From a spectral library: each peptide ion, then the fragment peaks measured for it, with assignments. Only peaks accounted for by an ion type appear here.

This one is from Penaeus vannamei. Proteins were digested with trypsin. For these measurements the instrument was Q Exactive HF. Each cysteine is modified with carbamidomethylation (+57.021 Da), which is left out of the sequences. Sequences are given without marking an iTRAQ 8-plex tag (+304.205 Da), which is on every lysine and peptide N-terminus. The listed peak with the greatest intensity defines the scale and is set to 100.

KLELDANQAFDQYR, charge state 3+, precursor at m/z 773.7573
- 101.071   23 "imm Q"
- 136.076   65 "imm Y"
- 175.119   100 "y1"
- 369.257   56 "b1++"
- 425.800   28 "b2++"
- 466.241   51 "y3"
- 490.323   44 "b3++"
- 604.372   76 "b5++"
- 728.333   20 "y5"
- 760.947   18 "b8++"
- 768.084   30 "p-NH3+++"
- 799.369   18 "y6"
- 1112.505   20 "y9"
Posterior probability: 0.99

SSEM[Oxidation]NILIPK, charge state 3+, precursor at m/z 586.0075
- 262.085   5 "int. M[Oxidation]N"
- 274.687   37 "y2++"
- 305.209   14 "whole tag"
- 392.242   9 "b1"
- 451.314   36 "y1"
- 479.273   3 "b2"
- 530.358   3 "y2-H2O"
- 548.368   100 "y2"
- 608.316   15 "b3"
- 661.453   7 "y3"
- 755.353   15 "b4"
- 774.536   8 "y4"
- 805.393   7 "b5-CH4SO"
- 852.377   3 "b5-NH3"
- 869.394   41 "b5"
- 918.478   4 "b6-CH4SO"
- 954.485   4 "a6"
- 982.479   18 "b6"
- 1031.564   4 "b7-CH4SO"
- 1095.565   13 "b7"
Posterior probability: 0.99

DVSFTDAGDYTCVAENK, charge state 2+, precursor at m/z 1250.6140
- 133.043   3 "imm C(cam)"
- 136.076   6 "imm Y"
- 305.210   13 "whole tag"
- 420.237   100 "b1"
- 451.316   19 "y1"
- 491.311   7 "a2"
- 519.305   27 "b2"
- 565.360   16 "y2"
- 578.343   4 "a3"
- 588.331   10 "b3-H2O"
- 606.338   19 "b3"
- 694.399   7 "y3"
- 725.409   6 "a4"
- 735.401   10 "b4-H2O"
- 753.411   9 "b4"
- 765.438   13 "y4"
- 836.437   3 "b5-H2O"
- 854.454   6 "b5"
- 969.480   24 "b6"
- 1024.533   4 "y6"
- 1040.519   7 "b7"
- 1097.535   4 "b8"
- 1194.535   11 "b9-H2O"
- 1212.565   16 "b9"
- 1288.631   4 "y8"
- 1375.649   4 "b10"
- 1460.682   4 "y10"
Posterior probability: 0.99

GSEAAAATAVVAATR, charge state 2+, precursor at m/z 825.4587
- 175.119   100 "y1"
- 362.229   61 "b1"
- 449.259   24 "b2"
- 578.302   50 "b3"
- 649.338   36 "b4"
- 720.377   35 "b5"
- 788.460   23 "y8"
- 791.410   29 "b6"
- 816.458   39 "p-H2O++"
- 859.501   33 "y9"
- 930.540   32 "y10"
- 1001.578   32 "y11"
- 1072.615   48 "y12"
- 1201.658   25 "y13"
- 1288.690   28 "y14"
Posterior probability: 0.99